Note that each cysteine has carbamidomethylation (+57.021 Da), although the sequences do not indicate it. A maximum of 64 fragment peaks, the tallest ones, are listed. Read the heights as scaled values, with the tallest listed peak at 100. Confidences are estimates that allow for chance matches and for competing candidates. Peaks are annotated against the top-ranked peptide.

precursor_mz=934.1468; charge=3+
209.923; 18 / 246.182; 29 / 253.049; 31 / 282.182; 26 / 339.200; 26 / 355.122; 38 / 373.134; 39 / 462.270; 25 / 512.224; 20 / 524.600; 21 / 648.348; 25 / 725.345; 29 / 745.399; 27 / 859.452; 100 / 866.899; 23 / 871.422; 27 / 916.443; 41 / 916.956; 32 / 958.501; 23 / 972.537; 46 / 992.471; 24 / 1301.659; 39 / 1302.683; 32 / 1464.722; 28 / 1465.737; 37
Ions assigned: 246.18 = y2; 859.45 = y8; 972.54 = y9; 1301.66 = y12; 1464.72 = y13; 373.13 = b3; 871.42 = b8; 355.12 = b3-H2O; 725.35 = b7-H2O; 282.18 = internal PLA; 339.20 = internal QPL; 1465.74 = y13 13C
ID: EDQIASVQPLALAYEEALNDVEGVVK
Confidence: high, 90%
Chemical formula: C123H198N30O44
Theoretical neutral mass: 2799.4178 Da
Bond coverage: 7 of 25
Taxon: Nematostella vectensis
Residues the ladder does not order: E1-Q3, I4-Q8, P9-A13, E15-A17, N19-V24, V25-K26

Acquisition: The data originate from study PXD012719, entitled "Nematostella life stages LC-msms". The sample comes from Nematostella vectensis. Enzyme: trypsin. Acquisition was done on Q Exactive. These are deconvoluted peaks, so an ion of higher charge, the precursor included, can appear at its 1+ m/z.